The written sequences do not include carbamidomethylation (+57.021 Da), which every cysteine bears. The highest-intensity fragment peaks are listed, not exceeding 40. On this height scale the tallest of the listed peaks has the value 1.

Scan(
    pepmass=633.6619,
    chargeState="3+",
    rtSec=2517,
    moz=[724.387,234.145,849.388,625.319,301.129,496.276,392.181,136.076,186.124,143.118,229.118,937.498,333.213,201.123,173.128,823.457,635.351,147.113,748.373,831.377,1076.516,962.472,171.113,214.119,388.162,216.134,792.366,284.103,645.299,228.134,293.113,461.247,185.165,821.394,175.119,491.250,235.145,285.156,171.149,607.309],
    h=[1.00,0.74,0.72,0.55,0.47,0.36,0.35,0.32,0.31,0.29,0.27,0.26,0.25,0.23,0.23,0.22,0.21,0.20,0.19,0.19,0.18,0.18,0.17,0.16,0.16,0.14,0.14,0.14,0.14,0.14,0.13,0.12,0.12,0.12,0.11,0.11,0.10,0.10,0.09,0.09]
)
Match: YHSLSGFGLNVVEYVSK - firm
Modifications: none | Molecular formula: C88H131N21O26 | Calculated monoisotopic mass: 1897.9574 Da | Precursor error: +3.4 ppm | Matched intensity: 89% | Protein match: 3,4-dihydroxy-2-butanone 4-phosphate synthase (ribBA, B6EI98) | Protein positions: 353-369 | Measured neutral mass: 1897.964 Da | Residues the ladder does not order: Y1-H2, L4-G6
Peak annotations: 136.076 -> Y immonium | 143.118 -> internal-GL-CO | 147.113 -> y1 | 171.113 -> internal-GL | 173.128 -> internal-SL-CO | 186.124 -> internal-NV-CO | 201.123 -> internal-SL | 214.119 -> internal-NV | 216.134 -> y2-H2O | 228.134 -> internal-LN | 229.118 -> internal-VE | 234.145 -> y2 | 285.156 -> internal-GLN | 293.113 -> internal-EY | 301.129 -> b2 | 333.213 -> y3 | 388.162 -> b3 | 392.181 -> internal-VEY | 491.250 -> internal-VVEY | 496.276 -> y4 | 607.309 -> y5-H2O | 625.319 -> y5 | 645.299 -> b6 | 724.387 -> y6 | 792.366 -> b7 | 821.394 -> a8 | 823.457 -> y7 | 831.377 -> b8-H2O | 849.388 -> b8 | 937.498 -> y8 | 962.472 -> b9 | 1076.516 -> b10

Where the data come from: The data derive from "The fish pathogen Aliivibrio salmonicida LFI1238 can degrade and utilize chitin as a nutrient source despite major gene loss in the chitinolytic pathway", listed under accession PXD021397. Organism: Aliivibrio salmonicida LFI1238. Experimental condition: strain: LFI1238; medium: minimal medium with 1% beta-chitin as sole carbon source; time: mid-exponential phase. Proteolytic enzyme: trypsin. MS2 spectra: HCD, acquired on Q Exactive.